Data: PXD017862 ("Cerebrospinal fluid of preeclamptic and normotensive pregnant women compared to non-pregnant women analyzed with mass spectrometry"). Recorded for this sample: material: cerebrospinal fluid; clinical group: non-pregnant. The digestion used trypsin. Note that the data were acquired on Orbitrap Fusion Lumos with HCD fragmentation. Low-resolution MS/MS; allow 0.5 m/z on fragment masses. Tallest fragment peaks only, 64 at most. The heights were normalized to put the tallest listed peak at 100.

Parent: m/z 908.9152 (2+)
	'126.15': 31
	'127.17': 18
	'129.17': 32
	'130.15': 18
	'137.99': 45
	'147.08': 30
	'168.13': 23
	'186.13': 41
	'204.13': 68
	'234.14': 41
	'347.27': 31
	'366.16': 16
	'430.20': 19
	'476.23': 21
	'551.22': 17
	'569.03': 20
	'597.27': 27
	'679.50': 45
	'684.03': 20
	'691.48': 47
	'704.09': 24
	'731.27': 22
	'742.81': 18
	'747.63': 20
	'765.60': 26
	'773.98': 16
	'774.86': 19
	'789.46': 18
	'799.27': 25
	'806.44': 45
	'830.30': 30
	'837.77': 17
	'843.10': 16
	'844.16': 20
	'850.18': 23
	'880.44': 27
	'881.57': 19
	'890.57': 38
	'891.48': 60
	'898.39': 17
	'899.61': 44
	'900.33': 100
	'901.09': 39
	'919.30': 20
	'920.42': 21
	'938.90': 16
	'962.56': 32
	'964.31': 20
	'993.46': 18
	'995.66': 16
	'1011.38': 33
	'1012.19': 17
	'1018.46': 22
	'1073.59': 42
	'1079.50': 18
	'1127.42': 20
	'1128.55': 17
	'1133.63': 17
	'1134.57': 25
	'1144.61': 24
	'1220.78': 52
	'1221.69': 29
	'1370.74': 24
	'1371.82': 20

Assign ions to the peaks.
147.08 [y1] | 234.14 [y2] | 347.27 [y3] | 476.23 [y4] | 691.48 [y6] | 806.44 [y7] | 919.30 [y8] | 1018.46 [y9] | 1133.63 [y10] | 1220.78 [y11] | 679.50 [y12^2+] | 597.27 [b5] | 799.27 [b7] | 898.39 [b8] | 1011.38 [b9] | 129.17 [y1-H2O] | 789.46 [y7-NH3] | 880.44 [b8-H2O] | 993.46 [b9-H2O] | 900.33 [precursor-H2O^2+] | 881.57 [b8-H2O M+1] | 1012.19 [b9 M+1] | 1221.69 [y11 M+1]

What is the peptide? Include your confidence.
ESNEHSDVIDSQELSK
ID confidence: very strong, 99%
Also possible: none found

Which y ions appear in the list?
y1, y2, y3, y4, y6, y7, y8, y9, y10, y11 and y12.